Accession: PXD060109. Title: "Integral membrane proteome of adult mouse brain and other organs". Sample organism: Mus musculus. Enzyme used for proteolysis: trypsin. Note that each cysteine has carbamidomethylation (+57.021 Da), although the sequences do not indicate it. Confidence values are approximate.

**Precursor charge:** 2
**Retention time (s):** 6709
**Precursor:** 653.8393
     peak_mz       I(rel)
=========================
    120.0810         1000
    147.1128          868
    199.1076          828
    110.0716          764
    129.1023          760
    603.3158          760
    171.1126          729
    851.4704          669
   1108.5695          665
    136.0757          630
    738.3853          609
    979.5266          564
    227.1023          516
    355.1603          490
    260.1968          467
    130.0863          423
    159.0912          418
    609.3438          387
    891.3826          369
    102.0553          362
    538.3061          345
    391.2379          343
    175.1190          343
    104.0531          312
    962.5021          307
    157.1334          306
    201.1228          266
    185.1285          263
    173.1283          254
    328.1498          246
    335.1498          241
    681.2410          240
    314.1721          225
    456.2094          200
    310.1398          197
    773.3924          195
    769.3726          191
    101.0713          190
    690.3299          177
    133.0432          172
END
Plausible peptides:
* TPEQLEAFMLK [99%]
Mods: none
Monoisotopic mass: 1305.6639 Da
Bonds covered: 10 of 10
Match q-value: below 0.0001
From protein: Proton-coupled zinc antiporter SLC30A9, mitochondrial (Slc30a9, Q5IRJ6)
Residues: 522-532
Species: Mus musculus
Ion assignments: 147.1128 -> y1, 260.1968 -> y2, 391.2379 -> y3, 538.3061 -> y4, 609.3438 -> y5, 738.3853 -> y6, 851.4704 -> y7, 979.5266 -> y8, 1108.5695 -> y9, 603.3158 -> y10^2+, 199.1076 -> b2, 328.1498 -> b3, 456.2094 -> b4, 769.3726 -> b7, 129.1023 -> y1-18, 130.0863 -> y1-17, 962.5021 -> y8-17, 310.1398 -> b3-18, 171.1126 -> a2, 227.1023 -> PE internal, 314.1721 -> LEA internal, 355.1603 -> PEQ internal, 101.0713 -> Imm-Q, 102.0553 -> Imm-E, 104.0531 -> Imm-M, 120.0810 -> Imm-F